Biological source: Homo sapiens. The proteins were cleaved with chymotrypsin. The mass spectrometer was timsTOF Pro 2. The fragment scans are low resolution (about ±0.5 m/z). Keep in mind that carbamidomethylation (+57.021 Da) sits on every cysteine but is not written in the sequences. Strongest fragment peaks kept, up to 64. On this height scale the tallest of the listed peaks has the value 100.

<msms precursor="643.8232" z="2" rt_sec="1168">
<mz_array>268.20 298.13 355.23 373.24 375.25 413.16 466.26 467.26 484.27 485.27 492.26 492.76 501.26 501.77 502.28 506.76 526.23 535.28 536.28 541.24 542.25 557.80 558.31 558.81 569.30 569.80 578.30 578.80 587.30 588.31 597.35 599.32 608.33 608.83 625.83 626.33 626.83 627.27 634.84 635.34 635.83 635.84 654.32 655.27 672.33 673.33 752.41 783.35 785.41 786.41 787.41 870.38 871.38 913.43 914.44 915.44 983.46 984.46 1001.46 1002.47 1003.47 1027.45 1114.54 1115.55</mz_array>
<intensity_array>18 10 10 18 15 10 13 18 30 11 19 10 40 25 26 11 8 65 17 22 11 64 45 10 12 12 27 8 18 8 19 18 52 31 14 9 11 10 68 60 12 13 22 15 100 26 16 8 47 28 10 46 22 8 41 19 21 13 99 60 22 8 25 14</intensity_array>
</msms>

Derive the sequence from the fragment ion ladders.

The 2+ precursor at m/z 643.8232 corresponds to a neutral mass of 1285.632 Da.

y series | from C-terminus | start H2O + H+ (19.018):
y ion 375.25: +356.23 = unidentified residues
y ion 535.28: +160.03 = C(+57.02)
y ion 672.33: +137.05 = H
y ion 785.41: +113.08 = L/I
y ion 914.44: +129.03 = E
y ion 1001.46: +87.02 = S
y ion 1114.54: +113.08 = L/I
Difference between MH+ and the last y ion: 172.10 = a gap that could be A + T, or D + G

We read the b series from the N-terminus, starting from a proton (1.007):
b ion 373.24: +372.23 = maybe W + W
b ion 752.41: +379.17 = unidentified residues
b ion 1027.45: +275.04 = a gap that could be C(+57.02) + D, or F + K/Q, or K/Q + M(+15.99)
Interval from the last b ion to the full peptide (MH+ less H2O): 241.18 = a gap that could be K/Q + L/I

b 1027.45 plus y 375.25 differs from the neutral mass plus two protons by 115.05 = D

The steps fix [172.10 Da]LSELHCD[241.18 Da], where a mass stands for residues that they leave open. L stands for leucine or isoleucine, which have the same mass.

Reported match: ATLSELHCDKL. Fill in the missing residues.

AT weighs 172.085, for the gap of 172.10.
KL weighs 241.179, for the gap of 241.18.
The peptide's calculated mass is 1285.634 Da.

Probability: 99%
Fragment annotation: 375.25 y3+, 535.28 y4+, 672.33 y5+, 785.41 y6+, 914.44 y7+, 1001.46 y8+, 501.26 y8++, 1114.54 y9+, 557.80 y9++, 608.33 y10++, 373.24 b4+, 752.41 b7+, 1027.45 b9+, 654.32 y5-H2O+, 983.46 y8-H2O+, 268.20 b3-H2O+, 355.23 b4-H2O+, 484.27 b5-H2O+, 597.35 b6-H2O+, 587.30 a6+, 634.84 precursor-H2O++, 485.27 b5-H2O+ isotope, 536.28 y4+ isotope, 673.33 y5+ isotope, 786.41 y6+ isotope, 915.44 y7+ isotope, 1002.47 y8+ isotope, 1115.55 y9+ isotope